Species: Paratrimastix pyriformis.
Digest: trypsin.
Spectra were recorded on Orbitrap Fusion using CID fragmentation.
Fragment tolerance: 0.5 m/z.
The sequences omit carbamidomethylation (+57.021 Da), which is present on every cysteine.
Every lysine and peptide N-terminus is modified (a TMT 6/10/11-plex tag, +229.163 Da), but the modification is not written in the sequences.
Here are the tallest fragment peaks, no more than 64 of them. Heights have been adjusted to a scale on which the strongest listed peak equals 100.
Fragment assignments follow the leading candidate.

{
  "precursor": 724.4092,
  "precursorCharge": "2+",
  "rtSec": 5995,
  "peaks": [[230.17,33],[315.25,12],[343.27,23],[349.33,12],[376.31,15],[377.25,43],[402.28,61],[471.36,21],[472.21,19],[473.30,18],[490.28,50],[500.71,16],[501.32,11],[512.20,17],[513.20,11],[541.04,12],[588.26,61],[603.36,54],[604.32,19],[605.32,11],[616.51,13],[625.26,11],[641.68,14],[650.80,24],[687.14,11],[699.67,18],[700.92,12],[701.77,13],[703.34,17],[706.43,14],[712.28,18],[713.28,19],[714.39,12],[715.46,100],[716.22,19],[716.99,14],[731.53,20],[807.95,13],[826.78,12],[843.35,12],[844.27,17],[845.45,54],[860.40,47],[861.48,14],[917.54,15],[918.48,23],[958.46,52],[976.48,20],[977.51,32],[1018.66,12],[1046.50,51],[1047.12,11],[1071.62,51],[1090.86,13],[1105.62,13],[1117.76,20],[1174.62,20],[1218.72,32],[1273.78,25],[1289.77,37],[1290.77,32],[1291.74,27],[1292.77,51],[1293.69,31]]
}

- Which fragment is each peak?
  402.28	y4
588.26	y6
845.45	y8
958.46	y9
1071.62	y10
377.25	b1
490.28	b2
603.36	b3
731.53	b4
860.40	b5
917.54	b6
1046.50	b7
1174.62	b9
1273.78	b10
349.33	a1
715.46	prec-H2O++
604.32	b3 isotope
861.48	b5 isotope

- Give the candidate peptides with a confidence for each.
  FLLQEGEAGVR
Probability: 0.99
Alternative assignments: none

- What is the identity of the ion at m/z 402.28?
  You are looking at y4 at m/z 402.28, which corresponds to the last 4 residues (AGVR), charge 1+.

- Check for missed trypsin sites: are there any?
  Missed cleavages: none.

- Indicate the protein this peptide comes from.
  Vacuolar protein sorting-associated protein vps13 (PAPYR_9287, A0ABQ8UCD0), residues 374 to 384.

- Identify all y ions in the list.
  y4, y6, y8, y9 and y10.